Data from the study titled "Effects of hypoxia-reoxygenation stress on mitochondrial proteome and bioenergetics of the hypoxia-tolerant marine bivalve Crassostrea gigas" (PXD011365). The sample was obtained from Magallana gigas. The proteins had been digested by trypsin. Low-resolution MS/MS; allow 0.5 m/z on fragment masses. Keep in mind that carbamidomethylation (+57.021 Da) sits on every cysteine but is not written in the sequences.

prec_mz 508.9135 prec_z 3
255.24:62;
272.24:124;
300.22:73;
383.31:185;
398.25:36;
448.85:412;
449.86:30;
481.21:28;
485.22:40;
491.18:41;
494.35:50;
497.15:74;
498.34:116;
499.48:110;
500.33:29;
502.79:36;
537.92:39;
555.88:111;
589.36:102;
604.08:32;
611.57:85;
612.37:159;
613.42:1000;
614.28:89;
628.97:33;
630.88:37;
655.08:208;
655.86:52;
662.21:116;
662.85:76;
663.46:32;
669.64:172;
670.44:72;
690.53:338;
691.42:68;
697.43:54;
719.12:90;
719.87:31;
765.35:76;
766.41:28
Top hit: WLDDVMPEIHNR
Certainty: 99%
Other candidates: -
Molecular formula: C67H101N19O20S | Monoisotopic mass: 1523.7191 Da | Error: -0.3 ppm | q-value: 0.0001
Peaks accounted for:
ion	m/z
y6	765.35
y6²⁺	383.31
y7²⁺	448.85
y8²⁺	498.34
y9²⁺	555.88
y10²⁺	613.42
y11²⁺	669.64
b2	300.22
a2 or y2-NH3	272.24
y6 M+1	766.41